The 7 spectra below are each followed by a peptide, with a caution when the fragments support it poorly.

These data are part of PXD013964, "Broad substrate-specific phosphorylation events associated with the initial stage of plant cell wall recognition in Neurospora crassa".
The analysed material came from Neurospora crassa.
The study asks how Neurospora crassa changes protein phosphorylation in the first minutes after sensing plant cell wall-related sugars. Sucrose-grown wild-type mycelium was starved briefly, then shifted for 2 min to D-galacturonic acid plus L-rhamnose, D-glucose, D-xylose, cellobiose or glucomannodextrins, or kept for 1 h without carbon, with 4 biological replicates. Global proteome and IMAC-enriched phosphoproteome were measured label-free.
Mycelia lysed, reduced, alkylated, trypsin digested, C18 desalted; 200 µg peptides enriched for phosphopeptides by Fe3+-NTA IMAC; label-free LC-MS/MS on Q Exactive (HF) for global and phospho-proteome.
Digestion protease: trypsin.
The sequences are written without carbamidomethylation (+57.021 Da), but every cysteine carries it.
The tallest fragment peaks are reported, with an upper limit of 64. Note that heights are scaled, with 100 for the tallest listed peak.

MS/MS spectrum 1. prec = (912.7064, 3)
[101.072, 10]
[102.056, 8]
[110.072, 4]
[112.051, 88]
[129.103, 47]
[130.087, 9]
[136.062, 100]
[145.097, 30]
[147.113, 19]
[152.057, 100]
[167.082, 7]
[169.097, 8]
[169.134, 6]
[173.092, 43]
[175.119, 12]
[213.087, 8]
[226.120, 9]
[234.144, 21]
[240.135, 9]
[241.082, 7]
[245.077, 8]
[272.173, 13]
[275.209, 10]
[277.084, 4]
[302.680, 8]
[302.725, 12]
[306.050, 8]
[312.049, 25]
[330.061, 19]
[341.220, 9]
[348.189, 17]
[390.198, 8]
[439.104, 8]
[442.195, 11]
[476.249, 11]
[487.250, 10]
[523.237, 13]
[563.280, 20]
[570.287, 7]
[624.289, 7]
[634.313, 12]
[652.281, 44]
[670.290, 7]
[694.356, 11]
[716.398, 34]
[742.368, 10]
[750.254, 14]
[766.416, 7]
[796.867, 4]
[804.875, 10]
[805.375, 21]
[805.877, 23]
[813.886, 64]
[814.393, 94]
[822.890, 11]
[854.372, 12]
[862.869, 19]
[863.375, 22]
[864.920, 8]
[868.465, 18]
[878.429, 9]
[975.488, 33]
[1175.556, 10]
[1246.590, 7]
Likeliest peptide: TAVS(+79.97)EDEDVEM(+15.99)ADASDEQPQTDKK at M+2 (confidence 0.85); else none of these (confidence 0.15)
Cleavages seen: 7 of 23
Ion assignments: 147.11 [y1+], 275.21 [y2+], 716.40 [y6+], 487.25 [y8++], 1175.56 [y10+], 1246.59 [y11+], 173.09 [b2+], 129.10 [y1-H2O+], 130.09 [y1-NH3+], 145.10 [a2+], 101.07 [imm. Q], 102.06 [imm. E]

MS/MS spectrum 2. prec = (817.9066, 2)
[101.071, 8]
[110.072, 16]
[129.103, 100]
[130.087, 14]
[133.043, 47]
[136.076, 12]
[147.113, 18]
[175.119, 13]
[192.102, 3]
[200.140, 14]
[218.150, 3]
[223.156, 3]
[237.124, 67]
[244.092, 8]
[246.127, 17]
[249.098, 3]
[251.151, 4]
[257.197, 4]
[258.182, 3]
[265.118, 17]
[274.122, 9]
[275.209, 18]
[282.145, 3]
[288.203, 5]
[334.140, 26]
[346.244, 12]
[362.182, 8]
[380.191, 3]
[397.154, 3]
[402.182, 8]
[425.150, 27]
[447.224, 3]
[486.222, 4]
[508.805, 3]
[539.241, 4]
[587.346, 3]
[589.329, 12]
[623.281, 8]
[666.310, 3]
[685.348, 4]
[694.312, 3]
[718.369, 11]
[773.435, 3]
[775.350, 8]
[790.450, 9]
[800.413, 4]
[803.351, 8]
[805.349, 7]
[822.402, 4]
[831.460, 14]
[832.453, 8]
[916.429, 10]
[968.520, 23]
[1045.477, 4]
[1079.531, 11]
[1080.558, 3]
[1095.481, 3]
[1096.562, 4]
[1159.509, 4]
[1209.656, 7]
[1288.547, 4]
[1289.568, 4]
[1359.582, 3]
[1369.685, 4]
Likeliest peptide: TYCLQHLENEAKK at M+1 (confidence 0.99)
Cleavages seen: 11 of 12
Ion assignments: 147.11 [y1+], 275.21 [y2+], 346.24 [y3+], 589.33 [y5+], 718.37 [y6+], 831.46 [y7+], 968.52 [y8+], 1096.56 [y9+], 1209.66 [y10+], 1369.69 [y11+], 685.35 [y11++], 265.12 [b2+], 425.15 [b3+], 803.35 [b6+], 402.18 [b6++], 916.43 [b7+], 1045.48 [b8+], 1159.51 [b9+], 1288.55 [b10+], 1359.58 [b11+], 129.10 [y1-H2O+], 130.09 [y1-NH3+], 257.20 [y2-H2O+], 258.18 [y2-NH3+], 1079.53 [y9-NH3+], 237.12 [a2+], 397.15 [a3+], 775.35 [a6+], 200.14 [internal AK], 223.16 [internal HL-CO], 244.09 [internal EN], 246.13 [internal CL-CO], 251.15 [internal HL], 274.12 [internal CL], 362.18 [internal HLE-H2O], 380.19 [internal HLE], 486.22 [internal LENE], 539.24 [internal CLQH], 101.07 [imm. Q], 110.07 [imm. H], 133.04 [imm. C(cam)], 136.08 [imm. Y]

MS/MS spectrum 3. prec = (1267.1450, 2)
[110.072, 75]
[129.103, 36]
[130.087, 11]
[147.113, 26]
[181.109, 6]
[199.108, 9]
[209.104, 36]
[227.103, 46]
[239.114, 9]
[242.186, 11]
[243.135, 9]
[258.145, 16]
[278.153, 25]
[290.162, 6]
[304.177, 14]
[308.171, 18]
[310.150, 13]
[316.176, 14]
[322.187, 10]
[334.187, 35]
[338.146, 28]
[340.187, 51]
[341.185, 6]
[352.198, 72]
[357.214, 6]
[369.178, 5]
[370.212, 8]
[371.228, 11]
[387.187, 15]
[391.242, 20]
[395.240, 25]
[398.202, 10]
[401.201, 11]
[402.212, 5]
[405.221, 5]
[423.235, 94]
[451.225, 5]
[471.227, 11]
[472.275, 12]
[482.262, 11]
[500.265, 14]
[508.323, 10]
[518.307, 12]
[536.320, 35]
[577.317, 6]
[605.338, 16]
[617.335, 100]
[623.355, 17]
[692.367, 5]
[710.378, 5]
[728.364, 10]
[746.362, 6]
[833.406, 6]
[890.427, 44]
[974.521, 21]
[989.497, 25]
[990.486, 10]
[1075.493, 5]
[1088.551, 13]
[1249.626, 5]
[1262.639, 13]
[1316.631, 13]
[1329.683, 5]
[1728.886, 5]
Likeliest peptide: LTHALSSSYDQLQVVGSEPELMK at M+1 (confidence 0.98)
Cleavages seen: 17 of 22
Ion assignments: 147.11 [y1+], 278.15 [y2+], 391.24 [y3+], 617.34 [y5+], 746.36 [y6+], 833.41 [y7+], 890.43 [y8+], 989.50 [y9+], 1088.55 [y10+], 1329.68 [y12+], 352.20 [b3+], 423.24 [b4+], 536.32 [b5+], 623.36 [b6+], 710.38 [b7+], 1075.49 [b10+], 1316.63 [b12+], 129.10 [y1-H2O+], 130.09 [y1-NH3+], 728.36 [y6-H2O+], 990.49 [y18-NH3++], 334.19 [b3-H2O+], 405.22 [b4-H2O+], 518.31 [b5-H2O+], 605.34 [b6-H2O+], 692.37 [b7-H2O+], 395.24 [a4+], 508.32 [a5+], 181.11 [internal HA-CO], 199.11 [internal EP-CO], 209.10 [internal HA], 227.10 [internal EP], 239.11 [internal TH], 243.14 [internal EL], 310.15 [internal THA], 322.19 [internal HAL], 340.19 [internal PEL], 471.23 [internal PELM], 110.07 [imm. H]

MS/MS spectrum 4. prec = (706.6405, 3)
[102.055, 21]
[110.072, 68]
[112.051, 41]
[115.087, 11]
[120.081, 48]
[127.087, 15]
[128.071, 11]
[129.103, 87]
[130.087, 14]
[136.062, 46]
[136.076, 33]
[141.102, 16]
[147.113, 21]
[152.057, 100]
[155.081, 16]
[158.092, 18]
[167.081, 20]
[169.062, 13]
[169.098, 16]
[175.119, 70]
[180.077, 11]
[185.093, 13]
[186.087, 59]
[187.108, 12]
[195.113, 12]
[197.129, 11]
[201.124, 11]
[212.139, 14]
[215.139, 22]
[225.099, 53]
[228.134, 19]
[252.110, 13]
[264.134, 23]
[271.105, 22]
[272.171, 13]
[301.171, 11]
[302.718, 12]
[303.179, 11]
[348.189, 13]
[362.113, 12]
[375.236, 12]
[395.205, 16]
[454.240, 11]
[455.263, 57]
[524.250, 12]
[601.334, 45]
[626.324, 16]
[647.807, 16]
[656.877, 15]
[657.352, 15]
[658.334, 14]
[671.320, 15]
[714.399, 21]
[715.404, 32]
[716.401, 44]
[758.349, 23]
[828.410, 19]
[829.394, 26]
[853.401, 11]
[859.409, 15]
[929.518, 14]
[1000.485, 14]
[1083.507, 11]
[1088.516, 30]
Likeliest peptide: ANLPPSPPMSS(+79.97)EASFEGYR at M+1 (confidence 0.30); else ANLPPS(+79.97)PPMSSEASFEGYR at M+1 (confidence 0.30); else ANLPPSPPMS(+79.97)SEASFEGYR at M+1 (confidence 0.25)
The site of the modification is ambiguous.
Ion assignments for the first candidate: 175.12 [y1+], 395.21 [y3+], 524.25 [y4+], 671.32 [y5+], 758.35 [y6+], 829.39 [y7+], 186.09 [b2+], 169.06 [b2-NH3+], 158.09 [a2+], 102.06 [imm. E], 120.08 [imm. F], 136.08 [imm. Y]

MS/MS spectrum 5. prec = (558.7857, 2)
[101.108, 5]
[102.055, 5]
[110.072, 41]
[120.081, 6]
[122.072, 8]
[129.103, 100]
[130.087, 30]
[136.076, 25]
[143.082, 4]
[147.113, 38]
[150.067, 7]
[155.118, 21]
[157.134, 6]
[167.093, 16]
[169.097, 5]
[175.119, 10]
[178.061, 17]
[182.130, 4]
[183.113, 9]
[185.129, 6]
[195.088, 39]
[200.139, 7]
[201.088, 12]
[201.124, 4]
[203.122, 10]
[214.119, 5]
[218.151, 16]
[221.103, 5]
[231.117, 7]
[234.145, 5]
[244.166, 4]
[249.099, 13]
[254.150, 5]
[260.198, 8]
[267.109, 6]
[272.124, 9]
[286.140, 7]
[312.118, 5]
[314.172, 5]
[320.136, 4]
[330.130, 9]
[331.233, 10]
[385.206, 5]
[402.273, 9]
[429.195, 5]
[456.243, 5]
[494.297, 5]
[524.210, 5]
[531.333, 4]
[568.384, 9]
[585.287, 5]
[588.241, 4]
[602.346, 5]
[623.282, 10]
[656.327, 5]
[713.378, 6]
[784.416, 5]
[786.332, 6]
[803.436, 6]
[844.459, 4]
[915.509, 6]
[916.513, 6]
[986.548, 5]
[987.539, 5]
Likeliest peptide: GHE(+14.02)DAVYLAK (confidence 0.80); else GHED(+14.02)AVYLAK (confidence 0.05)
The site of the modification is ambiguous.
Ion assignments for the first candidate: 147.11 [y1+], 218.15 [y2+], 331.23 [y3+], 494.30 [y4+], 195.09 [b2+], 524.21 [b5+], 623.28 [b6+], 786.33 [b7+], 129.10 [y1-H2O+], 130.09 [y1-NH3+], 200.14 [y2-H2O+], 201.12 [y2-NH3+], 320.14 [b3-H2O+], 167.09 [a2+], 286.14 [internal DAV], 312.12 [internal E(+14.02)DA-H2O], 330.13 [internal E(+14.02)DA], 429.20 [internal E(+14.02)DAV], 101.11 [imm. K], 110.07 [imm. H], 136.08 [imm. Y]

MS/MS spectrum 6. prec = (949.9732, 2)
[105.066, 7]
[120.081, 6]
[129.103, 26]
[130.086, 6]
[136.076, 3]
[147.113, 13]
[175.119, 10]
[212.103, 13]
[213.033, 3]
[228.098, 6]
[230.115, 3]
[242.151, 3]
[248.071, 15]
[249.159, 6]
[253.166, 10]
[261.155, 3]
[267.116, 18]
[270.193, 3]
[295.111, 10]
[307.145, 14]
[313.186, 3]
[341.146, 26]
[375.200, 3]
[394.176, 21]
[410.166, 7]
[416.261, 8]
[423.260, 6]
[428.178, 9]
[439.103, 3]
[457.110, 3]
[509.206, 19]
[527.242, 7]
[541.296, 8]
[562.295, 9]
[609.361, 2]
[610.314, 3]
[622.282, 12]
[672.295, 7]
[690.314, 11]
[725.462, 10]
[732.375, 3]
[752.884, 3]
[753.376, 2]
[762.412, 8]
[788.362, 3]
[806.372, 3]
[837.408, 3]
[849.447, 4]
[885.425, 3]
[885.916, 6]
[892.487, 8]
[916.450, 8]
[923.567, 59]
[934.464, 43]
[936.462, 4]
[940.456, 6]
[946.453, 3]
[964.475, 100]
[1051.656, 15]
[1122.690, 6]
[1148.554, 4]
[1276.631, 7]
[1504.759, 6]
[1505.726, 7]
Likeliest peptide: IRYESLSDPSKLDSCK at M+1 (confidence 0.99)
Cleavages seen: 12 of 15
Ion assignments: 147.11 [y1+], 307.15 [y2+], 394.18 [y3+], 509.21 [y4+], 622.28 [y5+], 837.41 [y7+], 934.46 [y8+], 270.19 [b2+], 562.30 [b4+], 762.41 [b6+], 849.45 [b7+], 964.48 [b8+], 1148.55 [b10+], 1276.63 [b11+], 1504.76 [b13+], 752.88 [b13++], 129.10 [y1-H2O+], 130.09 [y1-NH3+], 732.38 [y6-H2O+], 916.45 [y8-H2O+], 806.37 [y14-NH3++], 253.17 [b2-NH3+], 946.45 [b8-H2O+], 940.46 [precursor-H2O++], 248.07 [internal SC], 313.19 [internal PSK], 541.30 [internal PSKLD], 136.08 [imm. Y]

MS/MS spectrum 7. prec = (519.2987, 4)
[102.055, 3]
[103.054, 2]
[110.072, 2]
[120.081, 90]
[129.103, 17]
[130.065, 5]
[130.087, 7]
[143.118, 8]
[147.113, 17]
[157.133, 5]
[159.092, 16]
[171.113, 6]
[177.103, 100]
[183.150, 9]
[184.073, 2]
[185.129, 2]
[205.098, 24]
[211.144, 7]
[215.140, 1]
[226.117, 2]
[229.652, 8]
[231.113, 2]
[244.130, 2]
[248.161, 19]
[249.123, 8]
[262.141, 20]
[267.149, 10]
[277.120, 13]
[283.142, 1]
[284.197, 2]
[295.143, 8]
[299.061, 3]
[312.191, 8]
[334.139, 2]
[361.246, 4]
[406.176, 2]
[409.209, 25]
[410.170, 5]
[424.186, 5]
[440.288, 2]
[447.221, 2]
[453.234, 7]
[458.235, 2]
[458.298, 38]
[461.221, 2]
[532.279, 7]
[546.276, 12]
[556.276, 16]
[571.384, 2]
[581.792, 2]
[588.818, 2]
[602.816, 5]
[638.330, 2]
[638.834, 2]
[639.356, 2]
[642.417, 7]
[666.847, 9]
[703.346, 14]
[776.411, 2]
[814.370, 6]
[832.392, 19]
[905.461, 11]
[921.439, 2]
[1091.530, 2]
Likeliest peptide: AVIAHFHEWLAGVALPLTK at M+1 (confidence 0.99)
Cleavages seen: 15 of 18
Ion assignments: 147.11 [y1+], 248.16 [y2+], 361.25 [y3+], 458.30 [y4+], 229.65 [y4++], 571.38 [y5+], 642.42 [y6+], 171.11 [b2+], 284.20 [b3+], 639.36 [b6+], 776.41 [b7+], 905.46 [b8+], 453.23 [b8++], 1091.53 [b9+], 546.28 [b9++], 602.82 [b10++], 638.33 [b11++], 666.85 [b12++], 129.10 [y1-H2O+], 130.09 [y1-NH3+], 440.29 [y4-H2O+], 143.12 [a2+], 157.13 [internal IA-CO], 183.15 [internal LP-CO], 185.13 [internal IA], 211.14 [internal LP], 215.14 [internal LT], 312.19 [internal PLT], 102.06 [imm. E], 110.07 [imm. H], 120.08 [imm. F], 159.09 [imm. W], 638.83 [b11++ isotope]